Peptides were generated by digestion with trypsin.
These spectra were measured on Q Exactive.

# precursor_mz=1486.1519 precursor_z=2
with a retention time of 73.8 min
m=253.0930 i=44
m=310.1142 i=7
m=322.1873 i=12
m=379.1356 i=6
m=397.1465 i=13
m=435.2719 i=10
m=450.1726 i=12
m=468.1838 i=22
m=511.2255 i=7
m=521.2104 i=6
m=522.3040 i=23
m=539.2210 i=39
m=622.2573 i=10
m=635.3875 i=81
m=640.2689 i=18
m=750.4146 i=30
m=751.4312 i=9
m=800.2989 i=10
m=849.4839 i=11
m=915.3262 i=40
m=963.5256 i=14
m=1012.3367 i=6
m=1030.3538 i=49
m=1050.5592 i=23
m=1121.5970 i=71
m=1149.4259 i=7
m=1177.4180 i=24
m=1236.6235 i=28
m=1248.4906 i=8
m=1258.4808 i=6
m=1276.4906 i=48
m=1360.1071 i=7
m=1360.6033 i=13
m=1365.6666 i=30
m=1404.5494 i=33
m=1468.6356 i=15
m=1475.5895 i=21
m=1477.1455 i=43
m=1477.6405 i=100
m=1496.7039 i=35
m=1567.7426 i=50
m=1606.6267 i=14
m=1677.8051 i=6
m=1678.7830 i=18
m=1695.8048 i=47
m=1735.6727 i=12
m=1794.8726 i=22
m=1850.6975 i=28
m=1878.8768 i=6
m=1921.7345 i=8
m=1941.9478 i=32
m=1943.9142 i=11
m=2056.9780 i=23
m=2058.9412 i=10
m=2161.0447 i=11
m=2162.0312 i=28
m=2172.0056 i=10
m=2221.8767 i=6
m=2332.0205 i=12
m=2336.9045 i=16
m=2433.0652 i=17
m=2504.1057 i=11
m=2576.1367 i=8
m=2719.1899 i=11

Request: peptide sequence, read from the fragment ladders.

In neutral form, the 2+ precursor at m/z 1486.1519 has a mass of 2970.289 Da.

Take water plus a proton (19.018) as the start and read the y series from the C-terminus:
y2 322.1873: +303.1695 = perhaps F + R (order unknown)
y3 435.2719: +113.0846 = L/I
y4 522.3040: +87.0321 = S
y5 635.3875: +113.0835 = L/I
y6 750.4146: +115.0271 = D
y7 849.4839: +99.0693 = V
y8 963.5256: +114.0417 = N
y9 1050.5592: +87.0336 = S
y10 1121.5970: +71.0378 = A
y11 1236.6235: +115.0265 = D
y12 1365.6666: +129.0431 = E
y13 1496.7039: +131.0373 = M
y14 1567.7426: +71.0387 = A
y15 1695.8048: +128.0622 = Q
y16 1794.8726: +99.0678 = V
y17 1941.9478: +147.0752 = F
y18 2056.9780: +115.0302 = D
y19 2172.0056: +115.0276 = D
y20 2332.0205: +160.0149 = C(+57.02)
y21 2433.0652: +101.0447 = T
y22 2504.1057: +71.0405 = A
y? 2719.1899: +215.0842 = perhaps N + T, or Q + S (order unknown)
Final y -> MH+: 252.11 = an unresolved gap

b series | from N-terminus | start H+ (1.007):
b2 253.0930: +252.0857 = perhaps D + H (order unknown)
b3 310.1142: +57.0212 = G
b4 397.1465: +87.0323 = S
b5 468.1838: +71.0373 = A
b6 539.2210: +71.0372 = A
b7 640.2689: +101.0479 = T
b8 800.2989: +160.0300 = C(+57.02)
b9 915.3262: +115.0273 = D
b10 1030.3538: +115.0276 = D
b11 1177.4180: +147.0642 = F
b12 1276.4906: +99.0726 = V
b13 1404.5494: +128.0588 = Q
b14 1475.5895: +71.0401 = A
b15 1606.6267: +131.0372 = M
b16 1735.6727: +129.0460 = E
b17 1850.6975: +115.0248 = D
b18 1921.7345: +71.0370 = A
b? 2221.8767: +300.1422 = perhaps H + Y, or N + W (order unknown)
b? 2336.9045: +115.0278 = D

Together the steps give [gap 252.0857]GSAATC[+57.0215]DDFVQAMEDASNVDLSL[gap 303.1695], with each open stretch written as its mass. L is written for L/I.

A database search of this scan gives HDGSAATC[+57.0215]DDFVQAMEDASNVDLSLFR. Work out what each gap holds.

252.0857 = HD (calculated 252.086)
303.1695 = FR (calculated 303.170)
Whole peptide: calculated 2970.276 Da, measured 2970.289.

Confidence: confident, 99%
Peak labels: y(2) = 322.1873, y(3) = 435.2719, y(4) = 522.3040, y(5) = 635.3875, y(6) = 750.4146, y(7) = 849.4839, y(8) = 963.5256, y(9) = 1050.5592, y(10) = 1121.5970, y(11) = 1236.6235, y(12) = 1365.6666, y(13) = 1496.7039, y(14) = 1567.7426, y(15) = 1695.8048, y(16) = 1794.8726, y(17) = 1941.9478, y(18) = 2056.9780, y(19) = 2172.0056, y(20) = 2332.0205, y(21) = 2433.0652, y(22) = 2504.1057, y(25) = 2719.1899, y(25)++ = 1360.1071, b(2) = 253.0930, b(3) = 310.1142, b(4) = 397.1465, b(5) = 468.1838, b(6) = 539.2210, b(7) = 640.2689, b(8) = 800.2989, b(9) = 915.3262, b(10) = 1030.3538, b(11) = 1177.4180, b(12) = 1276.4906, b(13) = 1404.5494, b(14) = 1475.5895, b(15) = 1606.6267, b(16) = 1735.6727, b(17) = 1850.6975, b(18) = 1921.7345, b(21) = 2221.8767, b(22) = 2336.9045, y(15)-H2O = 1677.8051, y(15)-NH3 = 1678.7830, b(4)-H2O = 379.1356, b(5)-H2O = 450.1726, b(6)-H2O = 521.2104, b(7)-H2O = 622.2573, b(10)-H2O = 1012.3367, b(12)-H2O = 1258.4808, a(6) = 511.2255, a(11) = 1149.4259, a(12) = 1248.4906, precursor-H2O++ = 1477.1455, precursor-NH3++ = 1477.6405, y(25)++ isotope = 1360.6033